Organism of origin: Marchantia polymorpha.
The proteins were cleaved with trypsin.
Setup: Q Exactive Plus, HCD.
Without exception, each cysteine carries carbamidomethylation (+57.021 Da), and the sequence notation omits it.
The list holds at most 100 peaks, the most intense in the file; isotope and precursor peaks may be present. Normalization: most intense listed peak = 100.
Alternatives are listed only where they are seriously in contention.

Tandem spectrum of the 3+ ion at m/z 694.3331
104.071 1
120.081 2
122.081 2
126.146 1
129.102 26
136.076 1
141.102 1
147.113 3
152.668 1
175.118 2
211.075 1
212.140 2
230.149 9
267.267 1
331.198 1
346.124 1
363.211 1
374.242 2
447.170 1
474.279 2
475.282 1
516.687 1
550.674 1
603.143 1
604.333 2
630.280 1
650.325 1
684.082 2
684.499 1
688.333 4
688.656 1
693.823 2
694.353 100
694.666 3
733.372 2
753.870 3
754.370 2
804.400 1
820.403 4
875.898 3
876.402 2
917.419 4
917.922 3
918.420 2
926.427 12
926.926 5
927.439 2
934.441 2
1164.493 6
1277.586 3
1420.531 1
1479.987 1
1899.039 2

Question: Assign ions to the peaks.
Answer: [(147.113, "y1"), (374.242, "y4"), (604.333, "y6"), (733.372, "y7"), (820.403, "y8"), (934.441, "y9"), (1164.493, "y11"), (1277.586, "y12"), (753.870, "y14++"), (875.898, "y16++"), (926.427, "y17++"), (230.149, "b2"), (331.198, "b3"), (804.400, "b7"), (129.102, "y1-H2O"), (917.419, "y9-NH3"), (630.280, "y12-H2O++"), (212.140, "b2-H2O"), (688.333, "precursor-H2O+++"), (688.656, "precursor-NH3+++"), (346.124, "int(TED)"), (447.170, "int(TEDT)"), (754.370, "y14++ 13C"), (876.402, "y16++ 13C"), (918.420, "y9-NH3 13C"), (926.926, "y17++ 13C")]

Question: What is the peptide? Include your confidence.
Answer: TKTEDTKIDDNSETEGGLK [confident]

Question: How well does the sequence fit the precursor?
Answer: Theoretical m/z = 694.3342, thus error = -1.6 ppm.

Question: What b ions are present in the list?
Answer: b2, b3 and b7.

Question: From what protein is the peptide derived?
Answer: Uncharacterized protein (AXG93_592s1080, A0A176VDK5), residues 202 to 220; the same sequence is also encoded elsewhere (other genes: 1).

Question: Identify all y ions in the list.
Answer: y1, y4, y6, y7, y8, y9, y11, y12, y14, y16 and y17.